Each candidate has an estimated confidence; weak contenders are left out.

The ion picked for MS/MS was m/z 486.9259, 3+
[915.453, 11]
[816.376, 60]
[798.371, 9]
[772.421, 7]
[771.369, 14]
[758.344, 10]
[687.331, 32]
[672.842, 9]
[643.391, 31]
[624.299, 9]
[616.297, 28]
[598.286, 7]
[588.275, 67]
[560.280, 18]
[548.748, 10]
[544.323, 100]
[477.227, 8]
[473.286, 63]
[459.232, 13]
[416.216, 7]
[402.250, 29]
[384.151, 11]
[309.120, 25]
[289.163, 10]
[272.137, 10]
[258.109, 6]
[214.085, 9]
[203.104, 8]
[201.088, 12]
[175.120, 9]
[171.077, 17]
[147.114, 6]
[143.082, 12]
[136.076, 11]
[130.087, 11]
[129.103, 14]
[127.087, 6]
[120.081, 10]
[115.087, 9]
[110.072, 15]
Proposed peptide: KATDAEAEVAALNR (99%)
PTMs: none | Elemental formula: C60H103N19O23 | Mass error: +5.8 ppm | Intensity explained: 58% | Bond coverage: 9 of 13 | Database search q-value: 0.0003 | Measured neutral mass: 1457.756 Da | Residues whose order the peaks leave open: K1-D4, A5-E6
Fragment matches: y1 175.120 | y2 289.163 | y3 402.250 | y4 473.286 | y5 544.323 | y6 643.391 | b4 416.216 | b6 616.297 | b7 687.331 | b8 816.376 | b9 915.453 | y2-17 272.137 | b6-18 598.286 | b8-18 798.371 | internal AA-28 115.087 | internal AA 143.082 | internal AE 201.088

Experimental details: Species listed for the study: Anolis carolinensis and Pogona vitticeps. Protein digestion was performed with trypsin. Recorded with HCD fragmentation (instrument: Orbitrap Exploris 480).